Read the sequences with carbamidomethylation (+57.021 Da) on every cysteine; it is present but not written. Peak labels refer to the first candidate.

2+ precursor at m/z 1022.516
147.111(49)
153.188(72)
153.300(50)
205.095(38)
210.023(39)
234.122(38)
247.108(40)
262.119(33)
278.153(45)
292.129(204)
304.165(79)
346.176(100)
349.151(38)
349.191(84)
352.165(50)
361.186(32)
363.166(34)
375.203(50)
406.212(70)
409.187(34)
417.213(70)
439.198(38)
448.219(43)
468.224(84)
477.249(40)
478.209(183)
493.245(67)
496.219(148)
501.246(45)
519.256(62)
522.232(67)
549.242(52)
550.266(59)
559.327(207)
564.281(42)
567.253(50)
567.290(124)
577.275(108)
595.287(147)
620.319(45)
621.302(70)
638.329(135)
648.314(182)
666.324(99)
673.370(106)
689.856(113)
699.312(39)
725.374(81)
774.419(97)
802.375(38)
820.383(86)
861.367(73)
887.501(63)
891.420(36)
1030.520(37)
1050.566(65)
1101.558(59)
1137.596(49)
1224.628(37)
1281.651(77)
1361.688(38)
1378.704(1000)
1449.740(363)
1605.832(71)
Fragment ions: [(147.111, "y1"), (278.153, "y2"), (349.191, "y3"), (559.327, "y5"), (673.370, "y6"), (774.419, "y7"), (887.501, "y8"), (1050.566, "y9"), (1137.596, "y10"), (1224.628, "y11"), (1281.651, "y12"), (1378.704, "y13"), (689.856, "y13++"), (1449.740, "y14"), (725.374, "y14++"), (1605.832, "y16"), (292.129, "b3"), (439.198, "b4"), (496.219, "b5"), (595.287, "b6"), (666.324, "b7"), (1361.688, "y13-NH3"), (478.209, "b5-H2O"), (577.275, "b6-H2O"), (648.314, "b7-H2O"), (468.224, "a5"), (567.290, "a6"), (638.329, "a7"), (205.095, "int(GF)"), (304.165, "int(FGV)"), (352.165, "int(GFF)"), (375.203, "int(FGVA)"), (409.187, "int(GFFG)")]
Interpretation: SGFFGVAPGSSYLTNPIAMK
Estimated confidence: confident
Elemental formula: C94H142N22O27S | Theoretical neutral mass: 2043.0135 Da | Backbone bonds with an ion: 16 of 19 | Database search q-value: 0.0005 | Observed mass: 2043.017 Da | Residues whose order the peaks leave open: S1-F3, P16-I17

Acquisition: Source species: Porites lobata. Sample details: material: coral fragment; extract: host S9 post-mitochondrial protein fraction, tryptic digest. The protease here was trypsin. The measurements used Q Exactive as the mass spectrometer and HCD for fragmentation.